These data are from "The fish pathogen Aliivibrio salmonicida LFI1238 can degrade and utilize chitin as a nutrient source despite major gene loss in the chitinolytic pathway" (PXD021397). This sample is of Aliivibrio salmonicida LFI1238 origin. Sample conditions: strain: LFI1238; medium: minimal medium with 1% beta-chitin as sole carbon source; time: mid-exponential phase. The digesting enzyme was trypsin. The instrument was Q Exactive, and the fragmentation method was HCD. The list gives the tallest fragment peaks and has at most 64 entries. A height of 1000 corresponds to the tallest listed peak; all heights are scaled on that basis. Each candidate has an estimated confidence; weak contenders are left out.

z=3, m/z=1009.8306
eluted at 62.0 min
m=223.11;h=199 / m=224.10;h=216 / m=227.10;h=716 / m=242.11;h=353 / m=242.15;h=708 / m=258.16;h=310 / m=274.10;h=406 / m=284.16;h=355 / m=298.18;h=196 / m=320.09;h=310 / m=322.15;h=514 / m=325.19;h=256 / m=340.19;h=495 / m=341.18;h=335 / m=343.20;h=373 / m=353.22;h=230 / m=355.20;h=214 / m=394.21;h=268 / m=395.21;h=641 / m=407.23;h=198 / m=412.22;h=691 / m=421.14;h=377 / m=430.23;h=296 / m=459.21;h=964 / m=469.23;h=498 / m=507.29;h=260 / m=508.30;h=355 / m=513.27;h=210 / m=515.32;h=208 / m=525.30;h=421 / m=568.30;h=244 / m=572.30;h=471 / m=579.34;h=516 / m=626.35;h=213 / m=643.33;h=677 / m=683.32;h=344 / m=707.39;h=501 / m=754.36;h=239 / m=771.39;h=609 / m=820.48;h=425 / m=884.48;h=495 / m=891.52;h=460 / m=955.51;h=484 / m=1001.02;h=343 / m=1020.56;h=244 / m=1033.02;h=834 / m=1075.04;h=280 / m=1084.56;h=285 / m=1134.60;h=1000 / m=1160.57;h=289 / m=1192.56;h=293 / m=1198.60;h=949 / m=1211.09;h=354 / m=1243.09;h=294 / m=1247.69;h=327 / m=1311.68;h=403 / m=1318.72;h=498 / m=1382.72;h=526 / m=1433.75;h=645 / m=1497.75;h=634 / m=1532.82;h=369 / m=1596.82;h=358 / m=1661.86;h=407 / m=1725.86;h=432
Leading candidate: GIATSLTGDM[Oxidation]PEIEVDAINEALQALHM[Oxidation]R (99%)
Theoretical neutral mass: 3026.4689 Da
Precursor error: +0.4 ppm
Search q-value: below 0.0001
From protein: Peptidyl-prolyl cis-trans isomerase (fklB, B6ELM8)
Position in protein: 41-68
Order taken from the database: G1-A3, G8-M10, P11-I13, M27-R28
Annotation: 1134.60 y10-CH4SO; 459.21 y3; 1198.60 y10; 1033.02 y18^2; 227.10 int. PE; 242.15 b3; 412.22 b5-H2O; 643.33 y5; 1433.75 y13-CH4SO; 395.21 y3-CH4SO; 1497.75 y13; 771.39 y6; 1382.72 y12; 579.34 y5-CH4SO; 322.15 y2; 707.39 y6-CH4SO; 1318.72 y12-CH4SO; 469.23 int. PEIE; 884.48 y7; 340.19 int. PEI; 955.51 y8; 572.30 y4; 891.52 y8-CH4SO; 1725.86 y15; 820.48 y7-CH4SO; 525.30 b6-H2O; 1661.86 y15-CH4SO; 274.10 int. TGD; 1311.68 y11; 421.14 int. TGDM[Oxidation]; 343.20 b4; 1532.82 y14-CH4SO; 1596.82 y14; 508.30 y4-CH4SO; 1211.09 y22-CH4SO^2; 683.32 int. PEIEVD; 1001.02 y18-CH4SO^2; 1247.69 y11-CH4SO; 320.09 int. GDM[Oxidation]; 258.16 y2-CH4SO; 430.23 b5; 1243.09 y22^2; 1192.56 y21^2; 1160.57 y21-CH4SO^2; 1084.56 y9; 325.19 b4-H2O; 1020.56 y9-CH4SO; 568.30 int. PEIEV; 754.36 y6-NH3; 626.35 b7-H2O